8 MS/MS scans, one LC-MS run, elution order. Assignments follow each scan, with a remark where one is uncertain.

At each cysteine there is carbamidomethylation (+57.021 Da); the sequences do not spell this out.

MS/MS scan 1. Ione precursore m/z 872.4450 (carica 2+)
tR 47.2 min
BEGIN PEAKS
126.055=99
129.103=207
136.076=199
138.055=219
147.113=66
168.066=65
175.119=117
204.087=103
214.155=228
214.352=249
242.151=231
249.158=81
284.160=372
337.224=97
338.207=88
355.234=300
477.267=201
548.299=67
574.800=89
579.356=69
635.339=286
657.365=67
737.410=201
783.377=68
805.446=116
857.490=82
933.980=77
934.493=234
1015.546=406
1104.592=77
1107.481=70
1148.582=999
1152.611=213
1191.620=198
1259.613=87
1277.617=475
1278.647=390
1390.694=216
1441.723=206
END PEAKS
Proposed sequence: STIYSSGLEAVSASKDK at M+1
How sure: secure
Ions assigned: y1-H2O = 129.103, imm Y = 136.076, y1 = 147.113, b3-H2O = 284.160, y4 = 477.267, y5 = 548.299, y6 = 635.339, y8 = 805.446, y9 = 934.493, y11 = 1104.592, y12 = 1191.620, y13 = 1278.647, y14 = 1441.723

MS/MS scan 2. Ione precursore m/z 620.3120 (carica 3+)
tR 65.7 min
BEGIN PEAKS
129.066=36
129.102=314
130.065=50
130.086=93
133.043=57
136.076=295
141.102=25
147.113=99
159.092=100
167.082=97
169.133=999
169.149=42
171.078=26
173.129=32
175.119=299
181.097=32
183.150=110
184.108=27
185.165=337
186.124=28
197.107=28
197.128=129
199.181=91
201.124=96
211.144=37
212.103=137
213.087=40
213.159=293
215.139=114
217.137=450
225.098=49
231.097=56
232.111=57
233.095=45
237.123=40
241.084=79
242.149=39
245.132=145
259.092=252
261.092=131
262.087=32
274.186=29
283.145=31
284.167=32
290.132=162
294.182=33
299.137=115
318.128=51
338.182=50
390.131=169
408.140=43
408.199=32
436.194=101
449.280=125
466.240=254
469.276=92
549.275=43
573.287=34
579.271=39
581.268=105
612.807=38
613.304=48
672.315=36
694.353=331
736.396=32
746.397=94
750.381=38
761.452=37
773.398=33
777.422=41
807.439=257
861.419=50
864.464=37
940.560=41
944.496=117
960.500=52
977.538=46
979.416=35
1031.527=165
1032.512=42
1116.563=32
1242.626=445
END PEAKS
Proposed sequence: LMEEIPNSHILDQYR at M+1
How sure: secure
Ions assigned: imm Y = 136.076, y1 = 175.119, a2 = 217.137, b2 = 245.132, internal PNS = 299.137, y2 = 338.182, internal MEE = 390.131, internal PNSH = 436.194, y3 = 466.240, internal PNSHI = 549.275, y9++ = 573.287, y4 = 581.268, y10-H2O++ = 612.807, y10-NH3++ = 613.304, y5 = 694.353, y6 = 807.439, y7 = 944.496, y8 = 1031.527, y10 = 1242.626

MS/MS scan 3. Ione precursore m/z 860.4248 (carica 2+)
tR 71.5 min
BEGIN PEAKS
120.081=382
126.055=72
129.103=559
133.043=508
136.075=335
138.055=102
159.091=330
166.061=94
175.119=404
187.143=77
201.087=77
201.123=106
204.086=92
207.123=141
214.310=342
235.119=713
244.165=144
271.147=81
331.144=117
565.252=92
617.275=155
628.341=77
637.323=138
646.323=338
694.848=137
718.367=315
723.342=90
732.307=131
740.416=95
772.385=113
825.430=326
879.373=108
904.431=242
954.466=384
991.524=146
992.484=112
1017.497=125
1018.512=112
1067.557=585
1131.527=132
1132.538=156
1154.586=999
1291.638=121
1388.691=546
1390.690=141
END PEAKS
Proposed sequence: GLCPHSIEAALTYMR at M+1
How sure: secure
Ions assigned: imm C(cam) = 133.043, imm Y = 136.075, y1 = 175.119, internal EA = 201.087, internal SI = 201.123, internal PH-CO = 207.123, internal PH = 235.119, b3 = 331.144, b5 = 565.252, y11-H2O++ = 637.323, y11++ = 646.323, y12++ = 694.848, y7 = 825.430, y8 = 954.466, y9 = 1067.557, y10 = 1154.586, y11 = 1291.638, y12 = 1388.691

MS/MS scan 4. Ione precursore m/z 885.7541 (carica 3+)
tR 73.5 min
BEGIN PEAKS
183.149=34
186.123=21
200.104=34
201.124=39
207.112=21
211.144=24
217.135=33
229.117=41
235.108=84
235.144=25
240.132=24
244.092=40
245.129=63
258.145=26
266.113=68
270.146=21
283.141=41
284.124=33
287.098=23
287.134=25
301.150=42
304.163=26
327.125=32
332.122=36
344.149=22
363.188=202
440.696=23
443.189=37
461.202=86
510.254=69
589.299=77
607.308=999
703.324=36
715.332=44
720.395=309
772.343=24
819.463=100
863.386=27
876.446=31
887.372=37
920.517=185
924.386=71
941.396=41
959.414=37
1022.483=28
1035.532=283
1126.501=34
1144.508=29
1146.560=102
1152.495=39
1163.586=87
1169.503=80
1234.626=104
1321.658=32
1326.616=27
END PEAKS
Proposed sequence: EK(carb)GDNKEDIDFSAQDTVLPFSEK
How sure: favoured
Other candidates: EKGDNK(carb)EDIDFSAQDTVLPFSEK - outside chance
The doubt is over which residue is modified.
Ions assigned, taking the likeliest candidate: internal LP-CO = 183.149, internal AQ = 200.104, internal TV = 201.124, internal FS-CO = 207.112, internal LP = 211.144, internal PF-CO = 217.135, internal DI = 229.117, internal FS = 235.108, internal QD = 244.092, internal PF = 245.129, y2-H2O = 258.145, b2-H2O = 283.141, b2-NH3 = 284.124, internal GDN = 287.098, internal SAQ = 287.134, b2 = 301.150, y5++ = 304.163, y3 = 363.188, internal PFSE = 461.202, y4 = 510.254, y5-H2O = 589.299, y5 = 607.308, b6 = 715.332, y6 = 720.395, y7 = 819.463, y8 = 920.517, b8-H2O = 941.396, b8 = 959.414, y9 = 1035.532, y10-NH3 = 1146.560, y10 = 1163.586, b10-H2O = 1169.503, y11 = 1234.626, y12 = 1321.658

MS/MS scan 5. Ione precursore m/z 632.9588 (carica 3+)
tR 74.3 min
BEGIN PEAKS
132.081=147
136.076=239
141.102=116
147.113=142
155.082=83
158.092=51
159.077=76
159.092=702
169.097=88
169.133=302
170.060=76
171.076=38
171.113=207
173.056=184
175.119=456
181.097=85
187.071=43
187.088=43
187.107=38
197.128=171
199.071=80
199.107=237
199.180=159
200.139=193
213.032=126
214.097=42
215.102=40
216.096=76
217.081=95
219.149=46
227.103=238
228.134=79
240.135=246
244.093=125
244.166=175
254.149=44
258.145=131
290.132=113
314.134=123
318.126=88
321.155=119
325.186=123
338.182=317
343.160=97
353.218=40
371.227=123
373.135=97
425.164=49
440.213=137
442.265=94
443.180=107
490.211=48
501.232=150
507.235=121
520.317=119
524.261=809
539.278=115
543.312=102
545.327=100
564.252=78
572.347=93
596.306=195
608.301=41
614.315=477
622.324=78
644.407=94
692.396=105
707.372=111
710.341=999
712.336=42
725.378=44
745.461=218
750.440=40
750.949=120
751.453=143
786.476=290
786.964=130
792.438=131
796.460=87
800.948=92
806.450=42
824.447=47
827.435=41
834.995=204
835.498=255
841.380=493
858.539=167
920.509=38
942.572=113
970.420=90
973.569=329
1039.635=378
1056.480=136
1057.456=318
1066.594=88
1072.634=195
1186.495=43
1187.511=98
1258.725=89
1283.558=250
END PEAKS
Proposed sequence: GN(deam)AEKIPESEMWWYR
How sure: secure
Ions assigned: imm Y = 136.076, y1-NH3 = 158.092, internal N(deam)A-CO = 159.077, imm W = 159.092, b2 = 173.056, y1 = 175.119, internal N(deam)A = 187.071, internal ES-H2O = 199.071, internal PE-CO = 199.107, a3 = 216.096, internal ES = 217.081, internal PE = 227.103, internal EK-H2O = 240.135, b3 = 244.093, internal EK = 258.145, internal MW-CO = 290.132, internal PES = 314.134, internal MW = 318.126, y2-NH3 = 321.155, y2 = 338.182, internal EKI-H2O = 353.218, internal EKI = 371.227, b4 = 373.135, internal AEKI = 442.265, internal PESE = 443.180, b5 = 501.232, y3-NH3 = 507.235, y3 = 524.261, b6-H2O = 596.306, b6 = 614.315, y4 = 710.341, y5 = 841.380, y6 = 970.420, b10 = 1056.480, y7 = 1057.456, y8 = 1186.495, y9 = 1283.558

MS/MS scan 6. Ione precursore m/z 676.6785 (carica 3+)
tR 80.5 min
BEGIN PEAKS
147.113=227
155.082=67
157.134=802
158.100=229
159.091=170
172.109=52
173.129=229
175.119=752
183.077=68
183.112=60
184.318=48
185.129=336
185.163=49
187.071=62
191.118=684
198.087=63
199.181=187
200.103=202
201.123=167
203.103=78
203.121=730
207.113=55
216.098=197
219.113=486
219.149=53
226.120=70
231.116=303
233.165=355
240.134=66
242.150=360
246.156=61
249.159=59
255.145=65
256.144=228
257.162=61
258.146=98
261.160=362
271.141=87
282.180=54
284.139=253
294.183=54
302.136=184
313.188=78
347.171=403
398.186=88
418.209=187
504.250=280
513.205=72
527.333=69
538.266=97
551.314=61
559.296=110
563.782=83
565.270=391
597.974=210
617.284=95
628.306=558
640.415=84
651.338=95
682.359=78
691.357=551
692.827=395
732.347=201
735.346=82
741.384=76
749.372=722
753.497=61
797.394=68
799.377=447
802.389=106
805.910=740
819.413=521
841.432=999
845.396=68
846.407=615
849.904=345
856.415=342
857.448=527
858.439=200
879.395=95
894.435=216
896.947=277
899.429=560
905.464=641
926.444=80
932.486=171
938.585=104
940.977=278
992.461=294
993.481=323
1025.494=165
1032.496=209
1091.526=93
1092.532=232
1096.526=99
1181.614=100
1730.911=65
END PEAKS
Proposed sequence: FAQALIEETALQGSQLMR + a sodium ion in place of a proton (+21.982 Da) (site open)
How sure: probable
Ions assigned: y1 = 175.119, a2 = 191.118, b2 = 219.113, internal AQA = 271.141, internal QAL = 313.188, b3 = 347.171, b4 = 418.209, y11++ = 628.306, y6 = 691.357, y12++ = 692.827, y13++ = 749.372, y14-NH3++ = 797.394, y7-NH3 = 802.389, y14++ = 805.910, y7 = 819.413, y15++ = 841.432, y16-NH3++ = 896.947, y16++ = 905.464, y8 = 932.486, y17++ = 940.977, b9 = 1025.494, b10 = 1096.526

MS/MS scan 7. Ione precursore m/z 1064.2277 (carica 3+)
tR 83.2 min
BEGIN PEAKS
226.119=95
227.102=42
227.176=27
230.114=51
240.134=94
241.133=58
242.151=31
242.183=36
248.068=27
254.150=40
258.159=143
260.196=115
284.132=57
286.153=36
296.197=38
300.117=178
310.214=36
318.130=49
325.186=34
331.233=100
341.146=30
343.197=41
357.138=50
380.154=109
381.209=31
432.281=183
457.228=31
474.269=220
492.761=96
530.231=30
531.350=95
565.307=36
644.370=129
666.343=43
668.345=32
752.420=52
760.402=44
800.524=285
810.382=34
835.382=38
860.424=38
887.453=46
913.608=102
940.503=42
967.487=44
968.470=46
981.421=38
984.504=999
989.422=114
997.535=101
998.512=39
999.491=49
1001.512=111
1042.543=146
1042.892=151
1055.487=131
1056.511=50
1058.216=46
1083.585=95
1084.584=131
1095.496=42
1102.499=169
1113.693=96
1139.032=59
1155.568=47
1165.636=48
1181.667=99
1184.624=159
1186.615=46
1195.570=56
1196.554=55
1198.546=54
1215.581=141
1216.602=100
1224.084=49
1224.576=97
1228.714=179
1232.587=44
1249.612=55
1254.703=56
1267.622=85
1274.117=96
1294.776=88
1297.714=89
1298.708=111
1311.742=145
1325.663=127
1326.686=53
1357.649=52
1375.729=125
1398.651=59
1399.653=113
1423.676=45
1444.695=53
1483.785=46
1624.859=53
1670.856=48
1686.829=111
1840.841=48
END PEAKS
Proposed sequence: STEADDNKQLLTQLEKM(ox)DEAIGVIVTAIK at M+1
How sure: secure
Ions assigned: internal AIG = 242.151, y2 = 260.196, b3-H2O = 300.117, b3 = 318.130, internal LTQ-H2O = 325.186, y3 = 331.233, internal LTQ = 343.197, y4 = 432.281, y5 = 531.350, y14++ = 752.420, y8 = 800.524, y9 = 913.608, b9 = 989.422, precursor-NH3+++ = 1058.216, b10 = 1102.499, y11 = 1113.693, b20++ = 1139.032, b21++ = 1195.570, b11-NH3 = 1198.546, b11 = 1215.581, b22++ = 1224.084, b22++ iso1 = 1224.576, y12 = 1228.714, y13 = 1375.729, b13 = 1444.695, b15 = 1686.829

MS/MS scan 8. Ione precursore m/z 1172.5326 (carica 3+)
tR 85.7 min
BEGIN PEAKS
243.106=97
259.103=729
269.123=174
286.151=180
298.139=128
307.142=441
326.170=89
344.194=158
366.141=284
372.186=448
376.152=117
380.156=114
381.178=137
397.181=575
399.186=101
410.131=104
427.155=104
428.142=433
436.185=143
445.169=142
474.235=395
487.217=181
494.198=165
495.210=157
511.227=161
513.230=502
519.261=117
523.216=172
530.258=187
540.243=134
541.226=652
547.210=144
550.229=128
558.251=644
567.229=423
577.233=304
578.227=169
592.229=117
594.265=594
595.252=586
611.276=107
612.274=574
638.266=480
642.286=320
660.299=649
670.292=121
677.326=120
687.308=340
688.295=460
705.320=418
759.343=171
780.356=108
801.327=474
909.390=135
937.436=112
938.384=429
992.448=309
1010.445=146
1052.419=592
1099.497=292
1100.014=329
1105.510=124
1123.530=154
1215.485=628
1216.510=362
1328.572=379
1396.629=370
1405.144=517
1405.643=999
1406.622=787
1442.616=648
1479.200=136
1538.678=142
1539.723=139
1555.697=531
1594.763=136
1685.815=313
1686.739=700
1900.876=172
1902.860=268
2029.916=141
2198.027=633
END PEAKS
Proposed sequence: ADSGNLFPGNQNTPAETIMLNLYNHYAMECK at M+2
How sure: uncertain
Other candidates: ADSGNLFPGNQN(deam)TPAETIMLNLYNHYAMECK at M+1 - outside chance; ADSGNLFPGN(deam)QNTPAETIMLNLYNHYAMECK at M+1 - outside chance; ADSGNLFPGNQ(deam)NTPAETIMLNLYNHYAMECK at M+1 - outside chance
Either deamidation, or the instrument picked a heavier isotope.
Ions assigned, taking the likeliest candidate: internal NQ = 243.106, internal SGN = 259.103, internal PGN = 269.123, internal PAE = 298.139, y2 = 307.142, internal SGNL = 372.186, internal PGNQ = 397.181, internal TPAE = 399.186, b5-H2O = 427.155, b5-NH3 = 428.142, y3 = 436.185, b5 = 445.169, internal PGNQN = 511.227, a6 = 530.258, b6-H2O = 540.243, b6-NH3 = 541.226, b6 = 558.251, y4 = 567.229, internal PGNQNT = 612.274, y5 = 638.266, a7 = 677.326, b7-H2O = 687.308, b7-NH3 = 688.295, b7 = 705.320, y6 = 801.327, y7 = 938.384, y8 = 1052.419, y18++ = 1099.497, y9 = 1215.485, y10 = 1328.572, b14-NH3 = 1396.629, y24++ = 1405.144, y24++ iso1 = 1405.643, y11 = 1442.616, y12-NH3 = 1538.678, b28++ = 1539.723, y12 = 1555.697, y13 = 1686.739, y15 = 1900.876, y16 = 2029.916, y18 = 2198.027

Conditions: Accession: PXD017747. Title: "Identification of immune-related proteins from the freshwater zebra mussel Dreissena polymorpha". Sampled organism(s): Dreissena polymorpha. The study looks for immune proteins of the zebra mussel Dreissena polymorpha by exposing pooled hemolymph ex vivo for 4 h to the protozoan Cryptosporidium parvum or to RNA poly I:C (a virus mimic), against unexposed controls. Hemocytes and plasma were analysed separately by label-free shotgun proteomics, with five replicates per condition and compartment. Cleaved with trypsin. MS/MS acquired on Q Exactive HF.